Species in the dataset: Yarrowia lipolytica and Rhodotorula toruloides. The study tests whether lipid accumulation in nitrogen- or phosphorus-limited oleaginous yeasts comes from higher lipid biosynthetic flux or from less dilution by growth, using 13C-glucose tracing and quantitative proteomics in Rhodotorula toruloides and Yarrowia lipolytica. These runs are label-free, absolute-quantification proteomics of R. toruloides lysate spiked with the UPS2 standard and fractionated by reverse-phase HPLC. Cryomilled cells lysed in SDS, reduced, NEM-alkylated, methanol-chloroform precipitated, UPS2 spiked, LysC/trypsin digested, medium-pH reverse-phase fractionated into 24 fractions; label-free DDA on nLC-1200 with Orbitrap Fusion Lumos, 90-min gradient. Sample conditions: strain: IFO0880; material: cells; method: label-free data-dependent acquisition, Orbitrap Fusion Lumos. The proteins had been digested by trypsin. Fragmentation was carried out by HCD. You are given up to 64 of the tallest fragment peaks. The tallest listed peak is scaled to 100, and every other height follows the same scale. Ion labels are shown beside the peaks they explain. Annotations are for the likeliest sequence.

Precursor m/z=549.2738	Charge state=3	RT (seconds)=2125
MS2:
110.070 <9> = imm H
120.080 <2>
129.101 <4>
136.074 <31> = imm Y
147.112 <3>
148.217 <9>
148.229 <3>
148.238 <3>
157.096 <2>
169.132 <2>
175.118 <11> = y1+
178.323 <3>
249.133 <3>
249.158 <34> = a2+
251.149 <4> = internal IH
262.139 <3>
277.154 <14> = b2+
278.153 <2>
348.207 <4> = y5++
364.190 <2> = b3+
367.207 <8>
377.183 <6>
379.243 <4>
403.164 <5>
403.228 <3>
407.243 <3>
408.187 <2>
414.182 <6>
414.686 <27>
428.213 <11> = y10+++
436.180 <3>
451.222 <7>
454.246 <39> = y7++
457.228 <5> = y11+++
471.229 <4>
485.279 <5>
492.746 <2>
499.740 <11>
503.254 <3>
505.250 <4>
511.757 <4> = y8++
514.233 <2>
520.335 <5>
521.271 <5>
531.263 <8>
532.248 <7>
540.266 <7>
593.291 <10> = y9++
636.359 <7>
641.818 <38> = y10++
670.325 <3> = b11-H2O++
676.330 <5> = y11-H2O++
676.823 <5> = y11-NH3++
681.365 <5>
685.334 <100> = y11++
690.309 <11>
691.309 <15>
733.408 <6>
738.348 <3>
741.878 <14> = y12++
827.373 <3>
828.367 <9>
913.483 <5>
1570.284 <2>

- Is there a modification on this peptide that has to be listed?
  No, there is none to report.

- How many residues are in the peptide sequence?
  13 residues in total.

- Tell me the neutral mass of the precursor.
  Subtract 1.00728 from the m/z and multiply the result by 3: 1644.800 Da.

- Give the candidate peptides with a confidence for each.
  YLSPYDPDRIHNR, near certain, 99%